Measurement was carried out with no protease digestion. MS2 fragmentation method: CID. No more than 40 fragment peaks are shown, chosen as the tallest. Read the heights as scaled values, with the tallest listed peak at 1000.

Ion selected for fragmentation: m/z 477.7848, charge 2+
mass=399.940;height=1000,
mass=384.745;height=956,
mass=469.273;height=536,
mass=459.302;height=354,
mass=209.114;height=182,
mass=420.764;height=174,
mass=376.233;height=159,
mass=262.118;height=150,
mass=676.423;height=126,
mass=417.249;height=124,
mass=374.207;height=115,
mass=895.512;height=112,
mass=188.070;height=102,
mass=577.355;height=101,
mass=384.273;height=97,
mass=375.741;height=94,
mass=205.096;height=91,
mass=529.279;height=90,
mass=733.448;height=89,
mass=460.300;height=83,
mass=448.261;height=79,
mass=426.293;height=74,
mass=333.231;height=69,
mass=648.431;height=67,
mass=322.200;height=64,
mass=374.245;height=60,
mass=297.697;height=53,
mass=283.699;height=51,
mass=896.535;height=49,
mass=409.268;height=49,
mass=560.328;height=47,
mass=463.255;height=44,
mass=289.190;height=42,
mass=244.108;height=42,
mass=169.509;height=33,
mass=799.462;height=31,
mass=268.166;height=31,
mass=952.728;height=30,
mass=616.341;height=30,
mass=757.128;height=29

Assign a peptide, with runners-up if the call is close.
RIRPAVGW
Assignment confidence: 95%

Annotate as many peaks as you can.
205.10: y1 +W; 262.12: y2 +G; 529.28: y5 +PAV; 426.29: b3 +RIR; 297.70: b5++ +PA; 375.74: b7++ +VG; 244.11: y2-H2O; 409.27: b3-NH3; 577.36: b5-NH3; 676.42: b6-NH3; 733.45: b7-NH3; 469.27: parent-NH3++; 268.17: internal PAV

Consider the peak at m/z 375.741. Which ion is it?
m/z 375.741 is assigned as b7++, that is, the first 7 residues (RIRPAVG), charge 2+.